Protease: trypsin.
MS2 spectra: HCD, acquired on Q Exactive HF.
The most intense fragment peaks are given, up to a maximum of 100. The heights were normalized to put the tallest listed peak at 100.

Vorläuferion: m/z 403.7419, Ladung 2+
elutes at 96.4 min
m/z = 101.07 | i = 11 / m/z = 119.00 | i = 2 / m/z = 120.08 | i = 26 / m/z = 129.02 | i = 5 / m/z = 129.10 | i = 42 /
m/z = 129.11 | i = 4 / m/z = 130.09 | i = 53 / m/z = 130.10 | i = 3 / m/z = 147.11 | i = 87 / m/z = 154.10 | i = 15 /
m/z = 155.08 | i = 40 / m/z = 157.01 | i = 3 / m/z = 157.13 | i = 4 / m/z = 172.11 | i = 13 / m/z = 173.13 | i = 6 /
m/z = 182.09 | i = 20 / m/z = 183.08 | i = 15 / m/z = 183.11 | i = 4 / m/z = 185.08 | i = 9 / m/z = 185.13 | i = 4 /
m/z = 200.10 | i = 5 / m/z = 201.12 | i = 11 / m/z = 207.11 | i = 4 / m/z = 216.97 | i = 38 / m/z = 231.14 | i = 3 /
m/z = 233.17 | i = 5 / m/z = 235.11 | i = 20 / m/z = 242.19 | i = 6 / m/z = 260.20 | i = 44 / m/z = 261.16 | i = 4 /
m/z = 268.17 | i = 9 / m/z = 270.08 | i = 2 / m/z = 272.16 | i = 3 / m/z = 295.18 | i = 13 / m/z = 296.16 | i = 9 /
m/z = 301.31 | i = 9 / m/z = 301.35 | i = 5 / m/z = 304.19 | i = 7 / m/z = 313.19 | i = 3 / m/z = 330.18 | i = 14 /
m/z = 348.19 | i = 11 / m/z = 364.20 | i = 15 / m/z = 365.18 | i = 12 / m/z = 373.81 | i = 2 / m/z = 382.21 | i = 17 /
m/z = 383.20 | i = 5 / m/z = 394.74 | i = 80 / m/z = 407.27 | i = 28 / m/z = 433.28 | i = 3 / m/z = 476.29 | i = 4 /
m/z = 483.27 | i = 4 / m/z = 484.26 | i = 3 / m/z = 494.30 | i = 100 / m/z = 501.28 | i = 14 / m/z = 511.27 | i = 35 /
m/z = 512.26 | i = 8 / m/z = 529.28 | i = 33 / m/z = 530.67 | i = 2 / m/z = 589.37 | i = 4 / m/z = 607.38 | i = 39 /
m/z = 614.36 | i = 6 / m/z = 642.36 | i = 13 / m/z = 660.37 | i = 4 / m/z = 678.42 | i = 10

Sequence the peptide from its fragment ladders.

For precursor m/z 403.7419 and charge 2+: neutral mass 805.469 Da.

Start at 19.018 (water plus a proton) and follow the y series from the C-terminus:
y1 147.11: +128.09 = K
y2 260.20: +113.09 = L/I
y3 407.27: +147.07 = F
y4 494.30: +87.03 = S
y5 607.38: +113.08 = L/I
y6 678.42: +71.04 = A
Beyond the last y ion, up to the whole peptide (MH+): 128.06 = Q

b ions, from the N-terminus, starting at a proton (1.007):
b2 200.10: +199.09 = maybe A + Q; order not shown
b3 313.19: +113.09 = L/I
b ion 660.37: +347.18 = residues left unassigned
Beyond the last b ion, up to the whole peptide (MH+, less water): 128.10 = K

Answer: the peptide is QALSFLK, with calculated mass 805.470 Da. The mass differences alone cannot distinguish L from I.

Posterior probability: 99%
Fragment annotation: 147.11 (y1); 260.20 (y2); 407.27 (y3); 494.30 (y4); 607.38 (y5); 304.19 (y5(2+)); 678.42 (y6); 200.10 (b2); 313.19 (b3); 660.37 (b6); 129.10 (y1-H2O); 130.09 (y1-NH3); 242.19 (y2-H2O); 476.29 (y4-H2O); 589.37 (y5-H2O); 182.09 (b2-H2O); 183.08 (b2-NH3); 295.18 (b3-H2O); 296.16 (b3-NH3); 382.21 (b4-H2O); 383.20 (b4-NH3); 529.28 (b5-H2O); 642.36 (b6-H2O); 101.07 (a1); 172.11 (a2); 394.74 (precursor-H2O(2+)); 157.13 (internal AL-CO); 173.13 (internal LS-CO); 183.11 (internal LS-H2O); 185.13 (internal AL); 201.12 (internal LS); 207.11 (internal SF-CO); 233.17 (internal FL-CO); 235.11 (internal SF); 261.16 (internal FL); 272.16 (internal ALS); 330.18 (internal LSF-H2O); 348.19 (internal LSF); 120.08 (imm. F); 130.10 (y1-H2O+i)